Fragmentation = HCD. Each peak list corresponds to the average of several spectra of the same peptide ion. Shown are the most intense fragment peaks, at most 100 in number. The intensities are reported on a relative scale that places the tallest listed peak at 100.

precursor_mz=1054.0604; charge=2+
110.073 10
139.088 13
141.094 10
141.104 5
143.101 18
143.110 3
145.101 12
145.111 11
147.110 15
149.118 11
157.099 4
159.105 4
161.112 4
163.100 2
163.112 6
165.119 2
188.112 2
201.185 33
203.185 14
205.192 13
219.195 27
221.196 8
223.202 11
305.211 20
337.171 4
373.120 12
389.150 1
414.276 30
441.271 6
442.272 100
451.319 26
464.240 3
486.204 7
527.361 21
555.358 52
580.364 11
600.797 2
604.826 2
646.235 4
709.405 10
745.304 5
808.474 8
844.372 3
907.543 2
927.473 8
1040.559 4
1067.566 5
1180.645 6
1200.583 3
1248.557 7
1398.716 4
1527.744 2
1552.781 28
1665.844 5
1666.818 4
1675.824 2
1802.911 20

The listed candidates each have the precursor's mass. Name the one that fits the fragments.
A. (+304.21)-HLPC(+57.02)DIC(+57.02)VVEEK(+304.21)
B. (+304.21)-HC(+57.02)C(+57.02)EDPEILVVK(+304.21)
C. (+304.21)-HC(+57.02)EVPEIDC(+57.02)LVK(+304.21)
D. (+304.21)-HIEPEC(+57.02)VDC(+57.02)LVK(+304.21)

A; (+304.21)-HLPC(+57.02)DIC(+57.02)VVEEK(+304.21).

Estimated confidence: 99%
Fragment assignments: 110.073 -> imm(H), 305.211 -> whole tag, 373.120 -> internal PC(+57.02)D, 389.150 -> internal C(+57.02)DI, 414.276 -> a1, 442.272 -> b1, 451.319 -> y1, 486.204 -> internal LPC(+57.02)D, 527.361 -> a2, 555.358 -> b2, 580.364 -> y2, 600.797 -> b7²⁺, 646.235 -> internal PC(+57.02)DIC(+57.02), 709.405 -> y3, 745.304 -> internal PC(+57.02)DIC(+57.02)V, 808.474 -> y4, 907.543 -> y5, 927.473 -> b5, 1040.559 -> b6, 1067.566 -> y6, 1180.645 -> y7, 1200.583 -> b7, 1398.716 -> b9, 1527.744 -> b10, 1552.781 -> y10, 1665.844 -> y11